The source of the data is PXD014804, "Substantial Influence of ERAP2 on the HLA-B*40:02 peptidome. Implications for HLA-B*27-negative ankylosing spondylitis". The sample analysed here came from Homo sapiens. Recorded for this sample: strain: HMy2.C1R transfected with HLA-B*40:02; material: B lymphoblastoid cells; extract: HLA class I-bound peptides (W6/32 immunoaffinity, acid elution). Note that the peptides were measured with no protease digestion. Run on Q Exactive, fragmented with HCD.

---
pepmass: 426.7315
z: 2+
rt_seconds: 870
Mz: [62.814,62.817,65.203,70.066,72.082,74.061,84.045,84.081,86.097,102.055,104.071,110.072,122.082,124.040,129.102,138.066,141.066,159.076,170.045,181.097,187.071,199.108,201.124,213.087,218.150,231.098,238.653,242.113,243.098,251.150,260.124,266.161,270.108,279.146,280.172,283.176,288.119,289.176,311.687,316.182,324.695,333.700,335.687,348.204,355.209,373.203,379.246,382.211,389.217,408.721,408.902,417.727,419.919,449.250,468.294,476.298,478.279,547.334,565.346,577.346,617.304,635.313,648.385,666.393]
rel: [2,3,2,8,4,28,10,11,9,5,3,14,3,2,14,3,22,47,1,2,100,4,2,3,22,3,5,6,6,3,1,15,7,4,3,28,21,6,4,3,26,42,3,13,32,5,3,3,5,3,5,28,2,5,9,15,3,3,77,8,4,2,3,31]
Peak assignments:
m/z 218.150: y2 +KA
m/z 355.209: y3 +H
m/z 468.294: y4 +I
m/z 565.346: y5 +P
m/z 283.176: y5^2
m/z 666.393: y6 +T
m/z 333.700: y6^2
m/z 187.071: b2 +GE
m/z 288.119: b3 +T
m/z 635.313: b6 +PIH
m/z 382.211: b7^2 +K
m/z 201.124: y2-NH3
m/z 648.385: y6-H2O
m/z 324.695: y6-H2O^2
m/z 389.217: y7-H2O^2
m/z 270.108: b3-H2O
m/z 617.304: b6-H2O
m/z 373.203: b7-H2O^2
m/z 159.076: a2
m/z 260.124: a3
m/z 417.727: p-H2O^2
m/z 181.097: TP-H2O internal
m/z 199.108: TP internal
m/z 213.087: ET-H2O internal
m/z 231.098: ET internal
m/z 251.150: IH internal
m/z 266.161: HK internal
m/z 348.204: PIH internal
m/z 379.246: IHK internal
m/z 449.250: TPIH internal
m/z 476.298: PIHK internal
m/z 70.066: immonium P
m/z 74.061: immonium T
m/z 84.045: immonium E-H2O
m/z 84.081: immonium K-NH3
m/z 86.097: immonium L/I
m/z 102.055: immonium E
m/z 110.072: immonium H
Match: GETPIHKA - almost certain, 99%
Modified residues: none; Calculated mass: 851.4501 Da; Mass error: -2.0 ppm; Bond coverage: 6 of 7; Species: Homo sapiens; Observed mass: 851.448 Da; Residues the ladder does not order: G1-E2